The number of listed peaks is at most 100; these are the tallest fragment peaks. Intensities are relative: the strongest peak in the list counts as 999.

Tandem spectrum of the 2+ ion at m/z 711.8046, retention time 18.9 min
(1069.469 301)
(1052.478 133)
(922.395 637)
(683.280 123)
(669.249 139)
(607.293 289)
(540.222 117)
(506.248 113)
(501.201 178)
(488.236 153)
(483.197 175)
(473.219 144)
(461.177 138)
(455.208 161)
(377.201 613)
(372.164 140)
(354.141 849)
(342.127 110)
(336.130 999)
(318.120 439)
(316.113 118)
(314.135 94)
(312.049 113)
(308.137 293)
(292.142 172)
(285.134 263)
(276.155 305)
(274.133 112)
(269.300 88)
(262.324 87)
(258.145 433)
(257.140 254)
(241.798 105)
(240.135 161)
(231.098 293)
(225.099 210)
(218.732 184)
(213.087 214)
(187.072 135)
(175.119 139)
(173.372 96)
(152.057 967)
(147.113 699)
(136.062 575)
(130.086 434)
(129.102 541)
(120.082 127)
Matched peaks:
336.130,b3-H2O
354.141,b3
147.113,y1
922.395,y8
377.201,y3
129.102,y1-H2O
130.086,y1-NH3
258.145,y2-H2O
276.155,y2
1069.469,y9
231.098,internal ET
607.293,y5
285.134,internal HF
257.140,internal HF-CO
213.087,internal ET-H2O
225.099,internal SH
483.197,b4-H2O
488.236,y4-H2O
372.164,internal SHF
187.072,internal GE
120.082,imm(F)
316.113,internal GEE
540.222,b5-H2O
506.248,y4
Candidates:
1) ESHFGEETETEK | 99%
Modifications: none; Formula: C59H87N15O26; Precursor mass error: -0.0 ppm; Backbone bonds with an ion: 7 of 11; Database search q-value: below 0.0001; Protein's organism: Proteus mirabilis; Observed mass: 1421.595 Da; Stretches of unproven order: E1-H3, G5-E7

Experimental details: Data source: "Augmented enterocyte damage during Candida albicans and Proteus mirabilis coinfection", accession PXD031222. Species in the dataset: Candida albicans and Proteus mirabilis HI4320. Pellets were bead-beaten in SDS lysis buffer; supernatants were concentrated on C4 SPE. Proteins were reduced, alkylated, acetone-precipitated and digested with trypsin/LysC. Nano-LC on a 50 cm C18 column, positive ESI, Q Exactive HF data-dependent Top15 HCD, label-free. Sample details: strain: HI4320; medium: KBM cell culture medium; treatment: none (unconditioned medium); time: 5 h. Proteins were digested with trypsin. The spectra were recorded on Q Exactive HF.